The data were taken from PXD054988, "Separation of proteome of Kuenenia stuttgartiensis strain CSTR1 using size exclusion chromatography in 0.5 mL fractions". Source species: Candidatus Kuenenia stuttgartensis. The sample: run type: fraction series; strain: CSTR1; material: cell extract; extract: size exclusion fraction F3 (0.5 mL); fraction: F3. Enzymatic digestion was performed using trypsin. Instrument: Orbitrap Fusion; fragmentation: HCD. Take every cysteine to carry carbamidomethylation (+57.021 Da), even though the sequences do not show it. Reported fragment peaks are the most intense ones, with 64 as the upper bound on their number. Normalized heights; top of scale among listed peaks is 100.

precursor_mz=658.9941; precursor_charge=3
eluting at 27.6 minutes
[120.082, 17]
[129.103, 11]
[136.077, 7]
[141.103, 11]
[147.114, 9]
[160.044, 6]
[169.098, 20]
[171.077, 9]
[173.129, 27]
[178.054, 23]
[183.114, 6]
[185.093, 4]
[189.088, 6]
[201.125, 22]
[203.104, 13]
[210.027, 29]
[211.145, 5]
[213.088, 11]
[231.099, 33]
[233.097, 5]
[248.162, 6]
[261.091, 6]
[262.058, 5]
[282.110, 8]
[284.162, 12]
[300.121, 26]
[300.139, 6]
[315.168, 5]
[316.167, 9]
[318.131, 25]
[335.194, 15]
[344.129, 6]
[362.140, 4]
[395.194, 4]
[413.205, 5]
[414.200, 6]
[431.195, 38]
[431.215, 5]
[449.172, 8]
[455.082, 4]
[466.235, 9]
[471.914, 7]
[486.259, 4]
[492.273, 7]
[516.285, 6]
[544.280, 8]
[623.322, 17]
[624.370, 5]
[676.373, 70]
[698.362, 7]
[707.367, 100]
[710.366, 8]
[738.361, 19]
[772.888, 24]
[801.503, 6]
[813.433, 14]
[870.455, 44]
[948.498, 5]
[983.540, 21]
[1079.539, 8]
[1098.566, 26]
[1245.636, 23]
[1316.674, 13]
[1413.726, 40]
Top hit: ISTEMPAFDIGHPLMSTK
Match probability: 0.99
Mods: none
Chemical formula: C87H139N21O27S2
Precursor error: +0.7 ppm
Cleavages seen: 14 of 17
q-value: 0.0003
Protein match: Putative K(+)-stimulated pyrophosphate-energized sodium pump (ppa, Q1PZR6)
Taxon: Kuenenia stuttgartiensis
Order taken from the database: I1-S2, T3-E4, P13-L14
Interpreted peaks:
[120.082, 17] F immonium
[129.103, 11] y1-18
[136.077, 7] none
[141.103, 11] PA-28 internal
[147.114, 9] y1
[160.044, 6] none
[169.098, 20] PA internal
[171.077, 9] ST-18 internal
[173.129, 27] a2
[178.054, 23] none
[183.114, 6] b2-18
[185.093, 4] none
[189.088, 6] ST internal
[201.125, 22] b2
[203.104, 13] TE-28 internal
[210.027, 29] none
[211.145, 5] PL internal
[213.088, 11] TE-18 internal
[231.099, 33] TE internal
[233.097, 5] EM-28 internal
[248.162, 6] y2
[261.091, 6] EM internal
[262.058, 5] none
[282.110, 8] none
[284.162, 12] b3-18
[300.121, 26] STE-18 internal
[300.139, 6] MPA internal
[315.168, 5] none
[316.167, 9] PAF internal
[318.131, 25] STE internal
[335.194, 15] y3
[344.129, 6] TEM-18 internal
[362.140, 4] TEM internal
[395.194, 4] none
[413.205, 5] b4-18
[414.200, 6] none
[431.195, 38] PAFD internal
[431.215, 5] b4
[449.172, 8] STEM internal
[455.082, 4] none
[466.235, 9] y4
[471.914, 7] none
[486.259, 4] none
[492.273, 7] y9^2
[516.285, 6] none
[544.280, 8] PAFDI internal
[623.322, 17] y11^2
[624.370, 5] none
[676.373, 70] y6
[698.362, 7] y13-18^2
[707.367, 100] y13^2
[710.366, 8] none
[738.361, 19] none
[772.888, 24] y14^2
[801.503, 6] none
[813.433, 14] y7
[870.455, 44] y8
[948.498, 5] none
[983.540, 21] y9
[1079.539, 8] none
[1098.566, 26] y10
[1245.636, 23] y11
[1316.674, 13] y12
[1413.726, 40] y13